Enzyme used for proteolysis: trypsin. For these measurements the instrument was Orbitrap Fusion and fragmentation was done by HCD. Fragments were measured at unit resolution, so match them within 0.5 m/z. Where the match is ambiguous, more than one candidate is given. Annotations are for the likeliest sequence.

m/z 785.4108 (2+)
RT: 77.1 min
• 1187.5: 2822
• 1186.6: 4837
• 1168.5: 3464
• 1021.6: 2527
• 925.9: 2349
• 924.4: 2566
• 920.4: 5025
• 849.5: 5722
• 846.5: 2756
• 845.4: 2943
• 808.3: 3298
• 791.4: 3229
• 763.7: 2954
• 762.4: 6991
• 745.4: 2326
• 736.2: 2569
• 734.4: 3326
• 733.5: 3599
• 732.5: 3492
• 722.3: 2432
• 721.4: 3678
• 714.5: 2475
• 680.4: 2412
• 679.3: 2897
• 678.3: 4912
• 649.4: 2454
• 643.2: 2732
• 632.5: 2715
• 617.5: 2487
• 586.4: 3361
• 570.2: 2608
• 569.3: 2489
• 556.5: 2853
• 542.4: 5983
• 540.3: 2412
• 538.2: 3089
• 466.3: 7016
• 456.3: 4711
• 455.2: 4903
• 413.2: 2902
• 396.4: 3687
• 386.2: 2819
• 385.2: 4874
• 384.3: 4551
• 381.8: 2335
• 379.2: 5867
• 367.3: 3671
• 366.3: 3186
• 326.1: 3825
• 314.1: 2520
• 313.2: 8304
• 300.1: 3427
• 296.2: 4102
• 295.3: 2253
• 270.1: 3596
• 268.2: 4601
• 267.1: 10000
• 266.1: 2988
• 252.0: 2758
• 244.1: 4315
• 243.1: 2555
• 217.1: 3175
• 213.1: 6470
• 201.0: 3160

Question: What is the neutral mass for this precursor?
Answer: Subtract 1.00728 from the m/z and multiply the result by 2: 1568.807 Da.

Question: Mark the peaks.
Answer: y2 +TF 267.1, y6 721.4, y7 +S 808.3, y11 1186.6, b3 +QAL 313.2, b4 +A 384.3, b7 +PPA 649.4, b8 +L 762.4, b9 +S 849.5, b3-18 295.3, b3-17 296.2, b4-18 366.3, b4-17 367.3, b8-17 745.4, y11 isotope 1187.5

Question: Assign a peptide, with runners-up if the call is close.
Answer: QALAPPALSPDLETF (almost certain)

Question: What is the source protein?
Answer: Pyruvate, phosphate dikinase 1, chloroplastic (PPDK, O23404), residues 600 to 614; it is shared, with other genes numbering 3.

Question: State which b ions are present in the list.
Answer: b3, b4, b7, b8 and b9.

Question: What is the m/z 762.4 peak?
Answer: The ion b8 gives the peak at m/z 762.4; it corresponds to the first 8 residues (QALAPPAL), charge 1+.

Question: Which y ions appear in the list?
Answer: y2, y6, y7 and y11.